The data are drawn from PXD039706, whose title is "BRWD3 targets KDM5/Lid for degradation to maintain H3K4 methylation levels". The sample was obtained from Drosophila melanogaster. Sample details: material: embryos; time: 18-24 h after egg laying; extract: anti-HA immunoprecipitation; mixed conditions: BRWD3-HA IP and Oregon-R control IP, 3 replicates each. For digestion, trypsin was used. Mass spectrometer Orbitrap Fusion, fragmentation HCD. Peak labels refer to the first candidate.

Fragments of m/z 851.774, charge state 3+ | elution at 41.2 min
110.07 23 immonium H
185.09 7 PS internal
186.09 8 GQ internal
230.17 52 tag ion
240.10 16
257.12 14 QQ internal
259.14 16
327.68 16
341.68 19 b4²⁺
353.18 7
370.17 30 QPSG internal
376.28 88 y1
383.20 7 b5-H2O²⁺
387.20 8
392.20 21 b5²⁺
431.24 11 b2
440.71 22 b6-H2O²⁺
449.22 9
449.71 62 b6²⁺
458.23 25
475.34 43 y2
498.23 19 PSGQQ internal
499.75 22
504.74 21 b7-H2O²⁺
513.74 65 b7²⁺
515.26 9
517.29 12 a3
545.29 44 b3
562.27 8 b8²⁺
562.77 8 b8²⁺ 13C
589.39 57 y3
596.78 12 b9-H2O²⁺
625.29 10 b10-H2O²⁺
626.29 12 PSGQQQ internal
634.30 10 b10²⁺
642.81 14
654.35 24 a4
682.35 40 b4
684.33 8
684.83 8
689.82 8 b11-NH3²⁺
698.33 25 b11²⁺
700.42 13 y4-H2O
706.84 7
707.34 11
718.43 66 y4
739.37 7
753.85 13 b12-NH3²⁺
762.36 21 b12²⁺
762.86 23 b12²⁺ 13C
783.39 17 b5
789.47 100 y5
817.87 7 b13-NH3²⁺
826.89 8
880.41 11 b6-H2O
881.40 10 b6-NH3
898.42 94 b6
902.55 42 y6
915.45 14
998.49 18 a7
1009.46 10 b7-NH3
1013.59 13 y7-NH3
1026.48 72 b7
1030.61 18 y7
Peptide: (tmt)-SNNHTDQPSGQQQLAENVK(tmt), secure
PTMs: a TMT 6/10/11-plex tag on the N-terminus and a TMT 6/10/11-plex tag on K19; Explained intensity: 87%; Cleavages seen: 16 of 18; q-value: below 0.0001; Source protein: Fragile X messenger ribonucleoprotein 1 homolog (Fmr1, Q9NFU0); Species: Drosophila melanogaster; Order not shown by the fragments: S1-N2, S9-G10